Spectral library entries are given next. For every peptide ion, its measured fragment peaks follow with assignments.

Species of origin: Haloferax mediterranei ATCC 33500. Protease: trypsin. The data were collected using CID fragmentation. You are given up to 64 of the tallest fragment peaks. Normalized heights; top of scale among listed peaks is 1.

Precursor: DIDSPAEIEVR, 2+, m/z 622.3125
73.082/0.13
86.095/0.27 immonium L/I
140.067/0.05
143.116/0.05
156.008/0.10
167.162/0.09
169.095/0.10 int. PA
175.119/0.06 y1
201.124/1.00 a2
203.065/0.10 int. DS
221.088/0.07
229.116/0.46 b2
264.989/0.05
270.137/0.08
295.177/0.06
301.137/0.07
312.019/0.13
312.672/0.05
318.090/0.05
327.138/0.05
329.285/0.05
337.021/0.05
344.144/0.30 b3
403.227/0.08 y3
407.227/0.44 y7^2
407.720/0.13
416.232/0.05
430.229/0.10
431.173/0.22 b4
446.740/0.05
452.301/0.08
459.599/0.09
486.169/0.10
490.190/0.09
510.928/0.10
516.313/0.11 y4
520.831/0.07
524.233/0.06
545.723/0.13
554.172/0.05
576.185/0.09
579.272/0.07
603.340/0.05
613.300/0.13 precursor-H2O^2
616.867/0.07
617.897/0.10
639.677/0.08
645.349/0.08 y5
690.822/0.05
728.309/0.05 b7
732.333/0.08
756.346/0.13
770.233/0.05
813.449/0.39 y7
832.853/0.05
846.809/0.10
869.204/0.05
880.369/0.05
900.481/0.19 y8
1012.540/0.06
1015.405/0.05
1015.508/0.32 y9
1017.795/0.05
1042.485/0.05
Estimated confidence: 99%

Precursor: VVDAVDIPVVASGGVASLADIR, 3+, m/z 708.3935
70.065/0.19 immonium P
72.080/1.00 immonium V
86.095/0.26 immonium L/I
86.113/0.15
140.068/0.29
141.100/0.09
153.065/0.10
159.087/0.09
171.148/0.37 a2
175.115/0.10
184.154/0.07
199.141/0.09 b2
229.121/0.07 y4-NH3^2
288.202/0.25 y2
314.130/0.16
385.207/0.13 b4
387.186/0.13 int. SLAD
405.221/0.08
427.254/0.09
428.645/0.10
459.309/0.08
463.211/0.07
474.269/0.10 y4
493.166/0.13
494.153/0.09
504.794/0.08
521.337/0.20
526.301/0.09
539.759/0.07
539.810/0.09
558.809/0.08 y12^2
565.940/0.12
569.309/0.08
573.270/0.09
580.275/0.11
587.344/0.08 y5
593.825/0.10
595.302/0.13
599.318/0.09
601.462/0.13
667.356/0.09
672.340/0.11
674.382/0.23 y6
674.642/0.09
679.217/0.09
685.694/0.08
697.391/0.10 y15-H2O^2
712.385/0.16 b7
745.417/0.42 y7
760.847/0.07
785.652/0.10
799.812/0.09
809.423/0.09
844.482/0.07 y8
869.709/0.09
889.823/0.13
892.906/0.08
901.514/0.07 y9
908.510/0.15 b9
946.408/0.08
954.023/0.07 y20-H2O^2
958.529/0.15 y10
978.523/0.08
1045.561/0.12 y11
Estimated confidence: 99%

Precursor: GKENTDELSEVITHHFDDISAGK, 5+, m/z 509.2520
70.026/0.09
72.080/0.50 immonium V
73.082/0.11 immonium V+i
74.058/0.07
84.042/0.09
86.096/1.00 immonium L/I
88.038/0.09 immonium D
102.054/0.15 immonium E
110.071/0.19 immonium H
120.079/0.11 immonium F
129.101/0.23 y1-H2O
130.059/0.06
141.098/0.05
147.112/0.09 y1
148.077/0.06
171.076/0.06
181.094/0.06
183.113/0.08
185.166/0.09
186.123/0.12 b2
189.085/0.09 int. TD-CO
201.126/0.12
203.119/0.11
204.137/0.11 y2
211.113/0.06
215.134/0.09
217.080/0.10 int. TD
220.119/0.05
225.118/0.09
239.111/0.10 int. TH
243.131/0.06
245.079/0.06
268.133/0.07
274.188/0.16
307.160/0.06
311.648/0.07
312.154/0.09
323.146/0.06 b6^2
323.645/0.09
348.144/0.06
362.203/0.06 y4
375.232/0.08
379.156/0.07 b7-NH3^2
387.197/0.06
394.822/0.06
421.701/0.06
429.206/0.07 b4
460.898/0.06
488.866/0.05
512.247/0.05 b5-H2O
513.234/0.09 b5-NH3
564.274/0.07 b15^3
581.223/0.06
590.985/0.06
596.263/0.06
645.959/0.11
663.828/0.06
666.326/0.05
670.824/0.09 y12^2
671.991/0.09
689.977/0.09 b18^3
712.330/0.05
720.360/0.09 y13^2
828.408/0.06 y15^2
Estimated confidence: 99%

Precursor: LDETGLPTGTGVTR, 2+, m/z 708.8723
75.064/0.08
84.077/0.04
86.096/0.04 immonium L/I
88.038/0.06 immonium D
171.148/0.05
175.118/0.04 y1
210.089/0.04
229.114/0.11 b2
231.091/0.04
237.123/0.05
245.077/0.09 int. DE
272.153/0.08
288.203/0.03
330.159/0.05
358.159/0.09 b3
369.179/0.04
374.234/0.04
383.184/0.07
395.218/0.08
401.201/0.04 int. ETGL
431.220/0.05
432.259/0.05 y4
453.806/0.07
455.253/0.06
459.210/0.06 b4
470.221/0.04
482.255/0.09
498.217/0.04 b5-H2O
499.237/0.05
516.229/0.30 b5
517.226/0.06
527.266/0.05
528.259/0.04
529.256/0.06
530.296/0.04 y11^2
570.285/0.06
580.123/0.05
584.298/0.03
589.117/0.04
590.325/0.08 y6
598.292/0.04
601.319/0.11 a6
603.623/0.04
611.301/0.14 b6-H2O
613.305/0.04
629.318/0.43 b6
630.310/0.06
636.980/0.05
639.458/0.05
642.248/0.06
677.858/0.05
691.383/0.06 y7
697.219/0.03
699.864/0.06 precursor-H2O^2
727.382/0.04
788.425/1.00 y8
808.238/0.05
901.508/0.05 y9
958.527/0.11 y10
976.375/0.03
1059.567/0.06 y11
1061.583/0.04
1188.606/0.03 y12
1188.652/0.04
Estimated confidence: 99%